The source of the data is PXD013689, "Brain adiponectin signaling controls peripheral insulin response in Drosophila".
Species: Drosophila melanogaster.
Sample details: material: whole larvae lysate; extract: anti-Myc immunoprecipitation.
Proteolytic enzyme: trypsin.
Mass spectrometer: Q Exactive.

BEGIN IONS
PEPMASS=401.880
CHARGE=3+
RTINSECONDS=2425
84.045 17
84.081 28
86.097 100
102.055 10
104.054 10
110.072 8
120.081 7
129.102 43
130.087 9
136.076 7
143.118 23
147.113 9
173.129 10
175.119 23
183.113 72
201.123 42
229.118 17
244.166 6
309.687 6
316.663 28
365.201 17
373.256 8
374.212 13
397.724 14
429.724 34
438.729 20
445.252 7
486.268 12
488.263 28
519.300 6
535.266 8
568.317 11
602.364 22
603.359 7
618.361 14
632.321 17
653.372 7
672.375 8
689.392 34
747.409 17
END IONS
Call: EVVEEVKM[Oxidation]PK - 99%
Theoretical neutral mass: 1202.6217 Da; Protein: Protein smoothened (smo, P91682); Neutral mass: 1202.618 Da; Residues the ladder does not order: E1-V2, K7-M8
Assigned peaks: 84.045 (Imm-E-H2O) | 84.081 (Imm-K-NH3) | 102.055 (a1) | 104.054 (Imm-M) | 129.102 (y1-H2O) | 130.087 (y1-NH3) | 147.113 (y1) | 201.123 (a2) | 229.118 (b2) | 244.166 (y2) | 309.687 (y5²⁺) | 365.201 (y6-H2O²⁺) | 374.212 (y6²⁺) | 429.724 (y7-H2O²⁺) | 438.729 (y7²⁺) | 488.263 (y8²⁺) | 519.300 (y4) | 618.361 (y5) | 747.409 (y6)